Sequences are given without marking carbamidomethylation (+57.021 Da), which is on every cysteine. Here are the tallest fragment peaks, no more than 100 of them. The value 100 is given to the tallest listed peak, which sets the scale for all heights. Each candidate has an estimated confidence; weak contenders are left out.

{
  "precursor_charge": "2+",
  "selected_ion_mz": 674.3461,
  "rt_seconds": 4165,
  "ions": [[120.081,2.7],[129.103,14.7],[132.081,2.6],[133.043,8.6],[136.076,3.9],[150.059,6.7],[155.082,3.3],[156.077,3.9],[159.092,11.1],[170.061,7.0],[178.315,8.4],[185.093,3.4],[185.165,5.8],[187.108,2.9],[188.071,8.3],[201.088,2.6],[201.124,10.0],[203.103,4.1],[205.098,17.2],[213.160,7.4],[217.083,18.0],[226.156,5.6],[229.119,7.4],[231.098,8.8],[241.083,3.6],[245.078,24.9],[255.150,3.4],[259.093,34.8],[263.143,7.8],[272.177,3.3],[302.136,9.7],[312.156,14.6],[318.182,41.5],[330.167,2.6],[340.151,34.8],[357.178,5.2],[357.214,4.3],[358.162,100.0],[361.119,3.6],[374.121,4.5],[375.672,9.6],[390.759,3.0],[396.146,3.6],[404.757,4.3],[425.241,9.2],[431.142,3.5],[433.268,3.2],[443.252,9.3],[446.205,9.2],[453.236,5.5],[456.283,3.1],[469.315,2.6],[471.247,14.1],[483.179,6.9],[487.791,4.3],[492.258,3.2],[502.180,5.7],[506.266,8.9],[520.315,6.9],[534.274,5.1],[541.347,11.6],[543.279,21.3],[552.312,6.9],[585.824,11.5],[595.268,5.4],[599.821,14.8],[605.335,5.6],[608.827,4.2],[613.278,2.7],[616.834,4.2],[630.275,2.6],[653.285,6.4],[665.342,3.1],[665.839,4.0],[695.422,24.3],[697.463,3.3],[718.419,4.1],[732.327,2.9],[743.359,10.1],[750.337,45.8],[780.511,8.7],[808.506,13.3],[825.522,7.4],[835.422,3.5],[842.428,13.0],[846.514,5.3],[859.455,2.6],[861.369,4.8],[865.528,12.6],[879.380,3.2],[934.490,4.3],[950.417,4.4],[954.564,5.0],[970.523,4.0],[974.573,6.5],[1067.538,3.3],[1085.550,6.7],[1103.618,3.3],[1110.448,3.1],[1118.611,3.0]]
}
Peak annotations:
150.059	y1
263.143	y2
506.266	y4
605.335	y5
718.419	y6
846.514	y7
974.573	y9
487.791	y9++
1103.618	y10
552.312	y10++
616.834	y11++
245.078	b2
374.121	b3
431.142	b4
502.180	b5
630.275	b6
743.359	b7
842.428	b8
970.523	b9
1085.550	b10
543.279	b10++
599.821	b11++
1067.538	b10-H2O
534.274	b10-H2O++
217.083	a2
665.342	parent-H2O++
665.839	parent-NH3++
357.214	KDL internal
456.283	IVKD internal
Putative peptide: DEEGAKIVKDLM
Confidence: 80%
Alternative assignments: DEEGAKIVKDIM (15%)
Measured neutral mass: 1346.678 Da

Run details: Organism: Homo sapiens. Sample details: method: Orbitrap Fusion Lumos, chymotrypsin digest, EThcD. The proteins had been digested by chymotrypsin. Ions fragmented via HCD.